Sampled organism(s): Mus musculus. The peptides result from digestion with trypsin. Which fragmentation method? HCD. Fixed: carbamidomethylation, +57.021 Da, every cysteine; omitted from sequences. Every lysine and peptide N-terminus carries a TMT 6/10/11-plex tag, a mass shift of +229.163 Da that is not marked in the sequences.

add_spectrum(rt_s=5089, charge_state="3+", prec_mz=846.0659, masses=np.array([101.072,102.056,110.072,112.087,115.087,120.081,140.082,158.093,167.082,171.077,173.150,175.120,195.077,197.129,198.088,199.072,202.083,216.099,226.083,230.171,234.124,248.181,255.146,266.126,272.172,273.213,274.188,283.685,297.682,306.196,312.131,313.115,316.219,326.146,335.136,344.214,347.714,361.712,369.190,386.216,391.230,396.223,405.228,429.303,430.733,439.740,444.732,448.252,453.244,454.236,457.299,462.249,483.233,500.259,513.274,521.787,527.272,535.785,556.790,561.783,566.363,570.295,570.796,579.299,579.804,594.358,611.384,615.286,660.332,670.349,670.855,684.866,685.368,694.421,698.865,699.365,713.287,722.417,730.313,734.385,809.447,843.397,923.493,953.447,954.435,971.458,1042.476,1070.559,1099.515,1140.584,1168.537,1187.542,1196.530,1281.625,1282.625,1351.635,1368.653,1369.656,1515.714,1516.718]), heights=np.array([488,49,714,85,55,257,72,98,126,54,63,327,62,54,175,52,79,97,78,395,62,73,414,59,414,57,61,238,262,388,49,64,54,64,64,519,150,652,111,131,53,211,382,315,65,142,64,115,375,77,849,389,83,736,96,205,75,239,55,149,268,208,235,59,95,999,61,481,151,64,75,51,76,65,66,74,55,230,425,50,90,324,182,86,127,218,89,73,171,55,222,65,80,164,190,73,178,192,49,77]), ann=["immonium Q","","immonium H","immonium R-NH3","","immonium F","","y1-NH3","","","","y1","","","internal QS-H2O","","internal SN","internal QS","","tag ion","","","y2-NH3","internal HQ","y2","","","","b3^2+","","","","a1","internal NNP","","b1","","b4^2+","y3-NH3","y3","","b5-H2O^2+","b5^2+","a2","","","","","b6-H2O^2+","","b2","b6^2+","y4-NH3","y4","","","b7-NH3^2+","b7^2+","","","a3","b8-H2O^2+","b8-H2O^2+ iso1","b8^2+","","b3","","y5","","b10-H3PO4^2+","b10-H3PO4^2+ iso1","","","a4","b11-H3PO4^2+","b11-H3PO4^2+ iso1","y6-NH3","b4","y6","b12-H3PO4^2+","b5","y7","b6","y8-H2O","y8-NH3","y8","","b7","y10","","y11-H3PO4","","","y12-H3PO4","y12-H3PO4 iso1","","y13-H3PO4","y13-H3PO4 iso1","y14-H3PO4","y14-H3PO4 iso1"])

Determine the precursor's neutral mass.
2535.176 Da, found by subtracting 1.00728 from the m/z and multiplying the difference by 3.

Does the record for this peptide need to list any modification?
Yes. To be listed: phosphorylation on S10.

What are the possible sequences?
NLHQSNFSLS[Phospho]GAQIDDNNPR
ID confidence: very high

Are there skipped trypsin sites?
It has none.

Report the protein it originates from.
Dihydropyrimidinase-related protein 1 (Crmp1, P97427), residues 533 to 552.

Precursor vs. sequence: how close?
Calc. m/z 846.0642, error +2.1 ppm.

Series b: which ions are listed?
b1, b2, b3, b4, b5, b6, b7 and b8.